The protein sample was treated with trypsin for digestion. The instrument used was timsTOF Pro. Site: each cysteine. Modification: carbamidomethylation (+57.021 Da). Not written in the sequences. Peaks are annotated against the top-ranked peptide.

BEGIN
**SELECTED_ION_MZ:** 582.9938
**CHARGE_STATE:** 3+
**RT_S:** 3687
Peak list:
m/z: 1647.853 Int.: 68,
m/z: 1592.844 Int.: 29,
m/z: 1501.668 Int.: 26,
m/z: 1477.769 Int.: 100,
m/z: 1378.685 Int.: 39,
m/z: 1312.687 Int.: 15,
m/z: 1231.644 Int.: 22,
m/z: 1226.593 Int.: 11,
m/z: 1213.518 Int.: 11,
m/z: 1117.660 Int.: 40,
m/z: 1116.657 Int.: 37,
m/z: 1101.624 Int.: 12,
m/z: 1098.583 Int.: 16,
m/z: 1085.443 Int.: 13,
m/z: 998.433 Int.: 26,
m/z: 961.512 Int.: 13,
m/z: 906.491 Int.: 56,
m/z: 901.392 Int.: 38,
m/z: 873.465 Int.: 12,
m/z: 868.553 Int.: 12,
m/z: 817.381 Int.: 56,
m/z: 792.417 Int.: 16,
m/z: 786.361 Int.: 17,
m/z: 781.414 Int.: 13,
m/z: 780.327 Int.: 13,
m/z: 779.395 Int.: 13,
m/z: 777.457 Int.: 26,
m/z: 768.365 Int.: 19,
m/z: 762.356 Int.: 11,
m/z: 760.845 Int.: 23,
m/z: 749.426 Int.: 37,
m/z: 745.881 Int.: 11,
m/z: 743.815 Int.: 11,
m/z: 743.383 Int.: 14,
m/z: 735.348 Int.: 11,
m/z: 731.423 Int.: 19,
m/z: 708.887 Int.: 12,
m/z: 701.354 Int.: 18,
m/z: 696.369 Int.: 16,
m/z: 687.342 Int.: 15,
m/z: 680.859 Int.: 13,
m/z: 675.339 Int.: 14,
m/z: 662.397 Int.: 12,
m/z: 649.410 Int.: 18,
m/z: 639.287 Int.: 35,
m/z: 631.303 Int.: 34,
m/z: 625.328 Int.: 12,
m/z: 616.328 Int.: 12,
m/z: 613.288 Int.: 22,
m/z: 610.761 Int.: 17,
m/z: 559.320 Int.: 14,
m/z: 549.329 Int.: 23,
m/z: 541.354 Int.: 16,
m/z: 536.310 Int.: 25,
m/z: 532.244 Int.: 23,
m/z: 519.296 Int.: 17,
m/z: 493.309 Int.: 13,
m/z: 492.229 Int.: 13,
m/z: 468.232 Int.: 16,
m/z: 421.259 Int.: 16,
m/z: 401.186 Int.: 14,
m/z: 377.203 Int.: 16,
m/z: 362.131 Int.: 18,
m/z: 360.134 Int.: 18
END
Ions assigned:
536.310 y4
777.457 y6 +QI
906.491 y7 +E
1231.644 y10 +DPI
616.328 y10^2
1378.685 y11 +M[Oxidation]
1477.769 y12 +V
1647.853 y14 +GI
631.303 b6
613.288 b6-18
362.131 int. VM[Oxidation]D
Proposed peptides: {"VGIVM[Oxidation]DPIEQINFKK": 0.90}
Elemental formula: C79H131N19O23S
Share of listed intensity explained: 30%
Measured neutral mass: 1745.960 Da